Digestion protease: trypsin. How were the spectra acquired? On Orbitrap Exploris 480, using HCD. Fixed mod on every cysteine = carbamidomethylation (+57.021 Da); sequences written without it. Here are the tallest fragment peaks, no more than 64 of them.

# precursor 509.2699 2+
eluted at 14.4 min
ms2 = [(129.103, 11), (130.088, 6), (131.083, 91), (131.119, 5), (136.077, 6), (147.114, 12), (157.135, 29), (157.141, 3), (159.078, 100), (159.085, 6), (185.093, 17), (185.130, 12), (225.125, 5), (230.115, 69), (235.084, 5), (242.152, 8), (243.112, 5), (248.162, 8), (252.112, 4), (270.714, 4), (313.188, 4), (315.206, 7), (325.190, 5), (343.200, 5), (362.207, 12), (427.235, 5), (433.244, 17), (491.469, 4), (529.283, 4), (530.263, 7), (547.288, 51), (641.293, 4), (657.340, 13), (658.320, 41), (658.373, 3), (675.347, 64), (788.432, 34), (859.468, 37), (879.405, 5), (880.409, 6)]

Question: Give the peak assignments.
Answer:
mz,ion
147.114,y1
248.162,y2
362.207,y3
433.244,y4
547.288,y5
675.347,y6
788.432,y7
859.468,y8
159.078,b2
230.115,b3
343.200,b4
129.103,y1-18
130.088,y1-17
529.283,y5-18
530.263,y5-17
657.340,y6-18
658.320,y6-17
325.190,b4-18
131.083,a2
315.206,a4
157.135,AL-28 internal
185.130,AL internal
242.152,LQ internal
243.112,QN internal
313.188,ALQ internal
427.235,ALQN internal

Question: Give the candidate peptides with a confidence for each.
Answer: SAALQNANTK - near certain, 99%

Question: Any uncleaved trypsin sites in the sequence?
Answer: There are none.

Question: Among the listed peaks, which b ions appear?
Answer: b2, b3 and b4.